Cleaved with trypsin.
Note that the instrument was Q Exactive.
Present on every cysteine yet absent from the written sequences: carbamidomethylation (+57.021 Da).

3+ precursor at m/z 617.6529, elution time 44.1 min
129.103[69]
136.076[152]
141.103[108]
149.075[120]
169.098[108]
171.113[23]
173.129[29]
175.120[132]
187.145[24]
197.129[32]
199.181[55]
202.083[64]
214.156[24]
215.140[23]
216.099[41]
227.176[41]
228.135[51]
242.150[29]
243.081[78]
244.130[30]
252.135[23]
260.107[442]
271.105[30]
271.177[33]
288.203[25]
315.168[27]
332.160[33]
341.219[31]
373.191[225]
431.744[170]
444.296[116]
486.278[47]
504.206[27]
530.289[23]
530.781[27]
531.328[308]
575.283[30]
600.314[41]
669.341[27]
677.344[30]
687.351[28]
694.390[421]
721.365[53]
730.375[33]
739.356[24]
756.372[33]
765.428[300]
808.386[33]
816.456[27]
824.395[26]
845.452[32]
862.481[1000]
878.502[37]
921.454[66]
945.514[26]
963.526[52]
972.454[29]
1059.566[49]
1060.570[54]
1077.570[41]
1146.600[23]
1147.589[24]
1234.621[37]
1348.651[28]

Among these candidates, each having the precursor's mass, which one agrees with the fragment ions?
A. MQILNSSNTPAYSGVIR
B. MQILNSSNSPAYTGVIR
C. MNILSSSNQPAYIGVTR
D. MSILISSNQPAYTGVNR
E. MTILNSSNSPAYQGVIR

Choice A (MQILNSSNTPAYSGVIR). b and y ions with a match: 15 for A, 10 for B, 1 for C, 2 for D and 3 for E.

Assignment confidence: 0.99
Fragment matches: 862.481 [y8]; 260.107 [b2]; 694.390 [y6]; 531.328 [y5]; 765.428 [y7]; 373.191 [b3]; 431.744 [y8(2+)]; 136.076 [Y immonium]; 175.120 [y1]; 444.296 [y4]; 169.098 [internal PA]; 141.103 [internal PA-CO]; 243.081 [b2-NH3]; 202.083 [internal NS]; 199.181 [internal IL-CO]; 1060.570 [y10-H2O 13C]; 963.526 [y9]; 228.135 [internal LN]; 1059.566 [y10-H2O]; 486.278 [b4]; 227.176 [internal IL]; 1077.570 [y10]; 216.099 [internal NT]; 600.314 [b5]; 1234.621 [y12-NH3]; 332.160 [internal PAY]; 271.177 [y2-NH3]; 756.372 [b7-H2O]; 845.452 [y8-NH3]; 341.219 [internal ILN]; 575.283 [internal PAYSGV]; 244.130 [internal SGV]; 242.150 [internal QI]; 972.454 [b9-NH3]; 1348.651 [y13-NH3]; 687.351 [b6]; 530.781 [y10-NH3(2+)]; 669.341 [b6-H2O]; 315.168 [internal LNS]; 945.514 [y9-H2O]; 288.203 [y2]; 214.156 [internal QI-CO]; 530.289 [y10-H2O(2+)]; 1146.600 [y11-H2O]